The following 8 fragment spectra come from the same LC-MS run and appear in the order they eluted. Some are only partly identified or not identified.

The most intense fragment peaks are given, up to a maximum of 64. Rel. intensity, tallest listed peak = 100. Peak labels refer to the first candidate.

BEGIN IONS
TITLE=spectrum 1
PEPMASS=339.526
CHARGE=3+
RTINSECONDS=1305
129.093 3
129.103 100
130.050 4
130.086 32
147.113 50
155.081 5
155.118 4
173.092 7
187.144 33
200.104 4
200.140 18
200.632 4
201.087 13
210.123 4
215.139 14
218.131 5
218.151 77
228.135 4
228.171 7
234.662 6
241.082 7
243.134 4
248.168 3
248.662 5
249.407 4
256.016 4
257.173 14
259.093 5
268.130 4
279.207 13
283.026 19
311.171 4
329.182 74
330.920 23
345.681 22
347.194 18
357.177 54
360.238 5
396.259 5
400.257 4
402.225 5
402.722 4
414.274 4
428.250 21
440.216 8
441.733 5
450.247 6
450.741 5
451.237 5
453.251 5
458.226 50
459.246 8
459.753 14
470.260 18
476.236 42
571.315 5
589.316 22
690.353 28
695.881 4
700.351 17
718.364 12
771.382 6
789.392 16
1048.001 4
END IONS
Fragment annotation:
147.113 y1
218.151 y2
347.194 y3
476.236 y4
589.316 y5
718.364 y6
789.392 y7
459.246 y8++
228.171 b2
428.250 b4
129.103 y1-H2O
130.086 y1-NH3
200.140 y2-H2O
329.182 y3-H2O
458.226 y4-H2O
571.315 y5-H2O
700.351 y6-H2O
771.382 y7-H2O
450.247 y8-H2O++
450.741 y8-NH3++
400.257 a4
173.092 internal-AE-CO
201.087 internal-AE
215.139 internal-EL-CO
241.082 internal-EE-H2O
243.134 internal-EL
259.093 internal-EE
Top hit: VKAELEEAK - near certain

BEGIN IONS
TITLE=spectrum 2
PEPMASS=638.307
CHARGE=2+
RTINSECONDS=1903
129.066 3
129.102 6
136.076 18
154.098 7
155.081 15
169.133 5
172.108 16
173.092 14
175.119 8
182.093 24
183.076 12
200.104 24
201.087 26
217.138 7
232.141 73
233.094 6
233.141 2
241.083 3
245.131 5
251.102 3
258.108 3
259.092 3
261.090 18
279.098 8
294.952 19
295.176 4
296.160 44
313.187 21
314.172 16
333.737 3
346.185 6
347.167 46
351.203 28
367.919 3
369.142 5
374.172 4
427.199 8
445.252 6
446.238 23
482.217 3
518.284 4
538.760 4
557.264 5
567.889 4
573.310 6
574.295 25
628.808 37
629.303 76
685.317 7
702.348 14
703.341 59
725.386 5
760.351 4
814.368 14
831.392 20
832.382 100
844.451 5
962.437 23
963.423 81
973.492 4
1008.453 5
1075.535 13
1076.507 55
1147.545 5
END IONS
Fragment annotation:
175.119 y1
232.141 y2
347.167 y3
446.238 y4
574.295 y5
703.341 y6
832.382 y7
963.423 y8
482.217 y8++
1076.507 y9
538.760 y9++
1147.545 y10
200.104 b2
313.187 b3
557.264 y5-NH3
814.368 y7-H2O
182.093 b2-H2O
183.076 b2-NH3
295.176 b3-H2O
296.160 b3-NH3
427.199 b4-NH3
172.108 a2
629.303 precursor-H2O++
217.138 internal-LM-CO
233.094 internal-ME-CO
241.083 internal-EE-H2O
245.131 internal-LM
258.108 internal-EQ
259.092 internal-EE
261.090 internal-ME
374.172 internal-LME
233.141 y2 iso1
Top hit: QALMEEQVN(deam)GR - near certain

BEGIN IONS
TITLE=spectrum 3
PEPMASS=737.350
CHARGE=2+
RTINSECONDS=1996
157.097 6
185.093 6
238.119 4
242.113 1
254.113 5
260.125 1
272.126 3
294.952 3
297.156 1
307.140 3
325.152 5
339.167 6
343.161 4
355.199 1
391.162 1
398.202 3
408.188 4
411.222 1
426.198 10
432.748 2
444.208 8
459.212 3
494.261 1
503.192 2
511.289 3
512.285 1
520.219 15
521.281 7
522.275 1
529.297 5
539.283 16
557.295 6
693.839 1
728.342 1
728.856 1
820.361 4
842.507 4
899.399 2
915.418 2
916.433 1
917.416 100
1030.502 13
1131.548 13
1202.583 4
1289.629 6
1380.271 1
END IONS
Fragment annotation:
820.361 y7
917.416 y8
459.212 y8++
1030.502 y9
1131.548 y10
1202.583 y11
1289.629 y12
693.839 y13++
185.093 b2
272.126 b3
343.161 b4
444.208 b5
557.295 b6
899.399 y8-H2O
254.113 b3-H2O
325.152 b4-H2O
426.198 b5-H2O
539.283 b6-H2O
157.097 a2
529.297 a6
242.113 internal-SAT-H2O
260.125 internal-SAT
Top hit: SPSATLPSN(deam)VPSC(cam)R - very likely

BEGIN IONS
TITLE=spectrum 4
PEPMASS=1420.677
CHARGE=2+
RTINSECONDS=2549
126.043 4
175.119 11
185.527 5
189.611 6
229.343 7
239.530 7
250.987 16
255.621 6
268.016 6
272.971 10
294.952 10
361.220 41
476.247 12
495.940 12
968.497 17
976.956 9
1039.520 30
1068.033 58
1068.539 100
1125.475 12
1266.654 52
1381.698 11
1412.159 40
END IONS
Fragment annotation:
175.119 y1
361.220 y3
476.247 y4
968.497 y8
1039.520 y9
1266.654 y12
1381.698 y13
1068.033 y22++
1412.159 precursor-NH3++
1068.539 y22++ iso1
Top hit: SLSSSEDGPSGPSSLADGGLAHNLQDSVR - very likely

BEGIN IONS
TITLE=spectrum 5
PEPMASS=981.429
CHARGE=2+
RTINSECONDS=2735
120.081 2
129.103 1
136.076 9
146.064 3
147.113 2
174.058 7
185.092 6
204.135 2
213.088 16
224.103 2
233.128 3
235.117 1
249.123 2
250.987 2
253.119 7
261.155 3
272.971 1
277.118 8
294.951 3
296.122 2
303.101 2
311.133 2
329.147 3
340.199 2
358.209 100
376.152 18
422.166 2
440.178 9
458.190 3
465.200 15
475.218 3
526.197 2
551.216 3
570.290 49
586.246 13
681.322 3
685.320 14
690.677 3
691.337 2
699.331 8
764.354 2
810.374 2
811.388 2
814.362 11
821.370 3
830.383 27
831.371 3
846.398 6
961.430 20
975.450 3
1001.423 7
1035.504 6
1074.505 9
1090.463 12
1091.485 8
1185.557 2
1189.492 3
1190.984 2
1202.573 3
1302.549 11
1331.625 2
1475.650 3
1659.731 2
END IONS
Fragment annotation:
147.113 y1
204.135 y2
261.155 y3
358.209 y4
570.290 y6
685.320 y7
814.362 y8
961.430 y9
1074.505 y10
1202.573 y11
1331.625 y12
1475.650 y14
1659.731 y16
830.383 y16++
174.058 b1
303.101 b2
1001.423 b9
129.103 y1-H2O
340.199 y4-H2O
1185.557 y11-NH3
821.370 y16-H2O++
526.197 b5-H2O
146.064 a1
185.092 internal-PS
213.088 internal-DP
249.123 internal-FE-CO
277.118 internal-FE
329.147 internal-PSGS
458.190 internal-PSGSE
586.246 internal-PSGSEQ
120.081 F immonium
Top hit: (ac)-MEPSGSEQLFEDPDPGGK - near certain

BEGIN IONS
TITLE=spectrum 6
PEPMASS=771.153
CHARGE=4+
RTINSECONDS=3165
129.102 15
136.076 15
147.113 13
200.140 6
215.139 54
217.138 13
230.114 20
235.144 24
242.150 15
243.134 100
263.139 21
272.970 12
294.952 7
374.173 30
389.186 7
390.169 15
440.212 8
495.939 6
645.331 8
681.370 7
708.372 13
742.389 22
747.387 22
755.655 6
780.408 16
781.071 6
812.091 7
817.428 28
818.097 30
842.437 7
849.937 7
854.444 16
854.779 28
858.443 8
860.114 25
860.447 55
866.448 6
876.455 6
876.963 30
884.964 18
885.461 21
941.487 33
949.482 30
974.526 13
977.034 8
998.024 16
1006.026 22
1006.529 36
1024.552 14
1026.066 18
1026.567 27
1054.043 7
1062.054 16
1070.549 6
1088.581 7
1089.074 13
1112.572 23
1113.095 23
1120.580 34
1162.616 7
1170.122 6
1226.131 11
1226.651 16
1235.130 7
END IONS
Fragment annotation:
147.113 y1
876.455 y7
884.964 y15++
949.482 y16++
1006.026 y17++
1120.580 y19++
747.387 y19+++
1170.122 y20++
780.408 y20+++
243.134 b2
374.173 b3
842.437 b7
129.102 y1-H2O
1088.581 y19-CH4SO++
215.139 a2
389.186 internal-QM(ox)L
885.461 y15++ iso1
1006.529 y17++ iso1
1089.074 y19-CH4SO++ iso1
Top hit: LEMLQQVTQLEAAEHLQSRPPQM(ox)LFK - likely; or LEM(ox)LQQVTQLEAAEHLQSRPPQMLFK - long shot
The site of the modification is ambiguous.

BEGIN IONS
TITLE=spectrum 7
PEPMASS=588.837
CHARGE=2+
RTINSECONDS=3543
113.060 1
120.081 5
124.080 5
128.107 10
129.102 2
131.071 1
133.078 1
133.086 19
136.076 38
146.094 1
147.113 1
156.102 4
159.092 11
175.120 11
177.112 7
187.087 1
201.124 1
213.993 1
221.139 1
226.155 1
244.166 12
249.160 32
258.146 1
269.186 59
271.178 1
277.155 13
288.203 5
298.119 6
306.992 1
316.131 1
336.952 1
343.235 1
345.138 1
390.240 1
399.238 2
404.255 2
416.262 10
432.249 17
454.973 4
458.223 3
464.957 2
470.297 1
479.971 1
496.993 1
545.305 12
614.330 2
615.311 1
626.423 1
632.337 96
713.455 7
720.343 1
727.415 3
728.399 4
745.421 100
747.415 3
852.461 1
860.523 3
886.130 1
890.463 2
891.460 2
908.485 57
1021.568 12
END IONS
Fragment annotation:
175.120 y1
288.203 y2
416.262 y3
545.305 y4
632.337 y5
745.421 y6
908.485 y7
1021.568 y8
156.102 b1
269.186 b2
432.249 b3
271.178 y2-NH3
399.238 y3-NH3
614.330 y5-H2O
615.311 y5-NH3
727.415 y6-H2O
728.399 y6-NH3
891.460 y7-NH3
128.107 a1
404.255 a3
201.124 internal-LS
249.160 internal-LY-CO
277.155 internal-LY
390.240 internal-LYL
458.223 internal-LSEQ
136.076 Y immonium
Top hit: (ac)-ILYLSEQLR - near certain

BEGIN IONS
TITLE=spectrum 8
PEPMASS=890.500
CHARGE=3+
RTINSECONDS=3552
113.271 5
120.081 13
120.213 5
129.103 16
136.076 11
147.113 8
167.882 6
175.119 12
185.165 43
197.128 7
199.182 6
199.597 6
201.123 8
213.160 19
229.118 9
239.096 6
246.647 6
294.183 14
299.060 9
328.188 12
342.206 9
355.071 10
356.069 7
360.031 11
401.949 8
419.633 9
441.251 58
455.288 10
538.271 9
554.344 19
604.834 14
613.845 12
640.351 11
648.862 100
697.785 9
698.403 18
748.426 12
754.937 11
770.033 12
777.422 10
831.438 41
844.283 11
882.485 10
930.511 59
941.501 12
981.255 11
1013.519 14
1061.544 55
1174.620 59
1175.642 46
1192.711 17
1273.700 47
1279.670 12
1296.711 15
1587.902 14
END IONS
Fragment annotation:
147.113 y1
294.183 y2
441.251 y3
831.438 y6
930.511 y7
1061.544 y8
1174.620 y9
1273.700 y10
213.160 b2
328.188 b3
554.344 b5
455.288 b8++
1296.711 b12
648.862 b12++
698.403 b13++
129.103 y1-H2O
604.834 b11-NH3++
1279.670 b12-NH3
640.351 b12-NH3++
185.165 a2
201.123 internal-DL-CO
229.118 internal-DL
120.081 F immonium
136.076 Y immonium
Top hit: IVDLLKNLDSNAVVIMVNYIFFK with an M+1 precursor - very likely

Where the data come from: Origin (species): Homo sapiens. The peptides result from digestion with trypsin. Peptide fragmentation: HCD.